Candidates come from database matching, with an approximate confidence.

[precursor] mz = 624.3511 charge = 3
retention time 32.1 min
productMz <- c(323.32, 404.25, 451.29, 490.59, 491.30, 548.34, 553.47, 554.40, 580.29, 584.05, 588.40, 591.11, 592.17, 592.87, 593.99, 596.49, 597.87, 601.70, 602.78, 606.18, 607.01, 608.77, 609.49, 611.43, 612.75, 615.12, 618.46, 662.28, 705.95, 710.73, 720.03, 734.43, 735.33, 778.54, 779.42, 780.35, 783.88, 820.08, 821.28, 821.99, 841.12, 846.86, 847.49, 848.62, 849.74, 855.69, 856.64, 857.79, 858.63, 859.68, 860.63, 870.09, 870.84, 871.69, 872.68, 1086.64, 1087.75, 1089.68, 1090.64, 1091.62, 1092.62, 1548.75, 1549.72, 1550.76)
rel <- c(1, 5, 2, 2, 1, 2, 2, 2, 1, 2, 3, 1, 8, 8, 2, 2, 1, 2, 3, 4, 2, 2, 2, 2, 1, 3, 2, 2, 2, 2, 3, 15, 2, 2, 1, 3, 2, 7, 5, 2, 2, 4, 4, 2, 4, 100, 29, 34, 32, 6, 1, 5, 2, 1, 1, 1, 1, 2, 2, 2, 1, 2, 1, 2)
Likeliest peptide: (tmtpro)-C(cam)EWELLERK(tmtpro)
Confidence: 65%
Other contenders: none in contention
Observed mass: 1870.031 Da
Fragment annotation:
618.46 prec-18^3+
780.35 b3
849.74 y4

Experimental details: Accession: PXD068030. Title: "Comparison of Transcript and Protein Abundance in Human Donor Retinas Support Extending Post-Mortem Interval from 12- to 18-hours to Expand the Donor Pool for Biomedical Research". Species: Homo sapiens. Sample details: material: retina (macular punch inferior to fovea); mixed in multiplex: post-mortem interval 12 h and 18 h, 7 donors; fraction: high pH fraction 28% acetonitrile. Peptides were generated by digestion with trypsin. Fragment spectra were generated by CID and measured on Orbitrap Eclipse. Low-resolution MS/MS; allow 0.5 m/z on fragment masses.